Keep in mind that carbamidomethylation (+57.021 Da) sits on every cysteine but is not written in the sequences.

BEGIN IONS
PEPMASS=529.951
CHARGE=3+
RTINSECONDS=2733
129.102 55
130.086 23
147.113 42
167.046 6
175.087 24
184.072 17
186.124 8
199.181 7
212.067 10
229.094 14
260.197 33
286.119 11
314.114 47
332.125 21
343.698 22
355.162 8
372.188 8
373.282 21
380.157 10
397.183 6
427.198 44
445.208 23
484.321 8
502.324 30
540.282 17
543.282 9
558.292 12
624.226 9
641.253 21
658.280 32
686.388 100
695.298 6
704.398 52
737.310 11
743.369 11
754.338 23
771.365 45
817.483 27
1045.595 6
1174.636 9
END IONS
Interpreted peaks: y1+ at 147.113, y2+ at 260.197, y3+ at 373.282, y4+ at 502.324, y5+ at 704.398, y6+ at 817.483, y8+ at 1045.595, y9+ at 1174.636, b2+ at 229.094, b6+ at 658.280, b7+ at 771.365, y1-H2O+ at 129.102, y1-NH3+ at 130.086, y5-H2O+ at 686.388, y5-H2O++ at 343.698, b2-NH3+ at 212.067, b4-NH3+ at 397.183, b6-NH3+ at 641.253, b7-NH3+ at 754.338, a7+ at 743.369, internal-GK at 186.124, internal-W[Oxidation]E-H2O at 314.114, internal-W[Oxidation]E at 332.125, internal-IW[Oxidation]E-H2O at 427.198, internal-IW[Oxidation]E at 445.208, internal-LIW[Oxidation]E at 558.292
Proposed sequence: NNGKEDLIW[Oxidation]EILK
Est. probability: 90%
Modifications: oxidation on W9; Calculated monoisotopic mass: 1586.8304 Da; Intensity explained: 83%; From protein: Serotransferrin (Tf, Q921I1); Residues: 275-287; Species: Mus musculus; Precursor neutral mass: 1586.831 Da; Order not fixed by the main ion series: G3-K4

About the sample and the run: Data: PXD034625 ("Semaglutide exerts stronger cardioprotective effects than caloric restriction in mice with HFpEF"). In terms of species, the sample is from Mus musculus. The protease here was trypsin. Fragmented by HCD.